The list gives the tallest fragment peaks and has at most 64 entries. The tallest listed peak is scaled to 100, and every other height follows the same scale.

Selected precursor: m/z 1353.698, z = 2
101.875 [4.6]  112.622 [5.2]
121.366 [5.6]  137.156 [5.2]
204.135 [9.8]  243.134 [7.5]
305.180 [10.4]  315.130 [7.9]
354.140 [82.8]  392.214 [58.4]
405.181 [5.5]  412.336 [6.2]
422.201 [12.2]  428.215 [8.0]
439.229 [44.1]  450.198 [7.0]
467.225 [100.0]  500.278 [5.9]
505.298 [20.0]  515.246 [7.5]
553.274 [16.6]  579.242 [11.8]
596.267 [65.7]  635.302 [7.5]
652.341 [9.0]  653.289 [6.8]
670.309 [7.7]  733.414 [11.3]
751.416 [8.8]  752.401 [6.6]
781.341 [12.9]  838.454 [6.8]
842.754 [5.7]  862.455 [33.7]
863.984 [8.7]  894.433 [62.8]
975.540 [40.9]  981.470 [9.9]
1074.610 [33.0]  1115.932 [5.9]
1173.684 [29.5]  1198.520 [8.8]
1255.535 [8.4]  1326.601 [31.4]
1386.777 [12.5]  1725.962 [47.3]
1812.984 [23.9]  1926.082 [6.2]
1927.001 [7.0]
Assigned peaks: 204.135: y_2 +GK, 305.180: y_3 +T, 392.214: y_4 +S, 505.298: y_5 +I, 733.414: y_7 +DL, 862.455: y_8 +E, 975.540: y_9 +I, 1074.610: y_10 +V, 1173.684: y_11 +V, 1386.777: y_13 +NV, 1725.962: y_16 +PNQ, 1812.984: y_17 +S, 1926.082: y_18 +L, 354.140: b_3 +(pyro)-QNQ, 467.225: b_4 +I, 596.267: b_5 +E, 653.289: b_6 +G, 781.341: b_7 +Q, 894.433: b_8 +L, 981.470: b_9 +S, 450.198: b_4-NH3, 579.242: b_5-NH3, 439.229: a_4, 243.134: int(IE), 315.130: int(EGQ), 428.215: int(QIEG), 553.274: int(PNQNV), 652.341: int(PNQNVV)
Possible sequences:
1. (pyro)-QNQIEGQLSPNQNVVVIEDLISTGK - 99%
Modified residues: cyclisation to pyroglutamate on the N-terminus; Monoisotopic mass: 2705.3872 Da; Bonds covered: 17 of 24; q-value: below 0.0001; Source protein: Orotate phosphoribosyltransferase (pyrE, F0RAL1); Position in protein: 109-133; Organism: Cellulophaga lytica; Measured neutral mass: 2705.381 Da

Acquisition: Species listed for the study: Cellulophaga lytica and Pseudosulfitobacter pseudonitzschiae. Sample conditions: material: cells from agar colonies; medium: RMAR agar (1.2% agar). Protease for the digest: trypsin. The mass spectrometer used was Orbitrap Exploris 480, with HCD as the fragmentation method.